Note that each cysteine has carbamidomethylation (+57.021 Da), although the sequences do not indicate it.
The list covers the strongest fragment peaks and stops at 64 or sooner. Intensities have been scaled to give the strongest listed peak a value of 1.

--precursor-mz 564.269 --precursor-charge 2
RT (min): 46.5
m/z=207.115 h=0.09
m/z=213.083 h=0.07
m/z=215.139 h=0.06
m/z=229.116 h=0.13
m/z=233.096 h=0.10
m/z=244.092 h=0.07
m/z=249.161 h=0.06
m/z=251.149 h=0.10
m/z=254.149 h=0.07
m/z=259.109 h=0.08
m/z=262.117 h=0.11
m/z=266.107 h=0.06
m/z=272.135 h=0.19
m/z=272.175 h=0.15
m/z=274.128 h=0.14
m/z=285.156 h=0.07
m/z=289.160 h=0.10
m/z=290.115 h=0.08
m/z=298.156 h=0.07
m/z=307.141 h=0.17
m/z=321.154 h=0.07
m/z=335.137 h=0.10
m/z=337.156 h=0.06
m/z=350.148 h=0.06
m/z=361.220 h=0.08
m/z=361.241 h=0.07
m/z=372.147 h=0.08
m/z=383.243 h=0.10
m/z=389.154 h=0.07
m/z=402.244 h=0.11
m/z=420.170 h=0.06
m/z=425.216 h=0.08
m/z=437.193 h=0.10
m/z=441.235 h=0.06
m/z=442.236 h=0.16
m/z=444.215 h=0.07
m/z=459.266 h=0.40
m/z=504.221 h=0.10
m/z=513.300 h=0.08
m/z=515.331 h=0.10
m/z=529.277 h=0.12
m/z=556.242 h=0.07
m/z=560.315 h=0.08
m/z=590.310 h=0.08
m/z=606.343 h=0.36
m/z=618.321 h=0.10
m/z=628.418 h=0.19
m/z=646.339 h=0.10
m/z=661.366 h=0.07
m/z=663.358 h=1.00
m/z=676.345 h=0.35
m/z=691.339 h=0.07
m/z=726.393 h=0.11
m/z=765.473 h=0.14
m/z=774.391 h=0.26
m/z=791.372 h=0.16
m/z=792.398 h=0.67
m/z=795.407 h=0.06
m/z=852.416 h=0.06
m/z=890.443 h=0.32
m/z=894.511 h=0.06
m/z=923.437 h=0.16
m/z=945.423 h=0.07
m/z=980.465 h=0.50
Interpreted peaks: 289.160 y2 +NR; 402.244 y3 +I; 459.266 y4 +G; 606.343 y5 +F; 663.358 y6 +G; 792.398 y7 +E; 923.437 y8 +M; 980.465 y9 +G; 272.135 y2-NH3; 442.236 y4-NH3; 646.339 y6-NH3; 774.391 y7-H2O; 262.117 int. GFG; 285.156 int. GIN
Candidate peptides: {"FGMEGFGINR": "99%"}
Mods: none | Monoisotopic mass: 1126.5230 Da | Bond coverage: 8 of 9 | Order not fixed by the main ion series: N9-R10

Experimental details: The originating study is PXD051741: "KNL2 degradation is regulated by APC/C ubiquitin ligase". Species sampled: Arabidopsis thaliana. Enzymatic digestion was performed using trypsin. Analysis was carried out on maXis.